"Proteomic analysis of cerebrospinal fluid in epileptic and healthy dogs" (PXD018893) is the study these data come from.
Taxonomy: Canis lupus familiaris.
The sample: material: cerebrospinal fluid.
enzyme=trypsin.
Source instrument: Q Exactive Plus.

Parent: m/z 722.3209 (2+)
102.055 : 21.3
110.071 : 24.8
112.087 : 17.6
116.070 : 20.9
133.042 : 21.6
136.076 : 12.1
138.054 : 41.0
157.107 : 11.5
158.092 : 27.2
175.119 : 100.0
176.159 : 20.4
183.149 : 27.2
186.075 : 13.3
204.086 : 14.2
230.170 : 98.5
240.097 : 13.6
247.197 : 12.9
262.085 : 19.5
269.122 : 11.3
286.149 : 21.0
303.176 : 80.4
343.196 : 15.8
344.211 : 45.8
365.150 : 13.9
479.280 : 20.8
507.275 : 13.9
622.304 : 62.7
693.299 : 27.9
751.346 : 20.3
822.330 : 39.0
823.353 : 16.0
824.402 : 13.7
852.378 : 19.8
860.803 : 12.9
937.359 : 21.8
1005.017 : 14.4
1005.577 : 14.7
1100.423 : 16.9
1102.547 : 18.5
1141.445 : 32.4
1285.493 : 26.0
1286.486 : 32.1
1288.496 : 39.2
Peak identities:
102.06 immonium E
112.09 immonium R-NH3
133.04 immonium C(cam)
136.08 immonium Y
157.11 y1-H2O
158.09 y1-NH3
175.12 y1
230.17 cleaved tag
262.09 TC[+57.0215] internal
286.15 y2-NH3
303.18 y2
344.21 b1
479.28 a2
507.28 b2
622.30 b3
693.30 y5
751.35 b4
822.33 y6
852.38 b5
937.36 y7
1100.42 y8
1141.45 b7
Putative peptide: [+229.1629]-NYDETC[+57.0215]EQR
How sure: very high, 99%
Modifications: a TMT 6/10/11-plex tag on the N-terminus and carbamidomethylation on C6
Elemental formula: C55[13C]4H91N16[15N]O23S
Cleavages seen: 7 of 8
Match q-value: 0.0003
Neutral mass: 1442.627 Da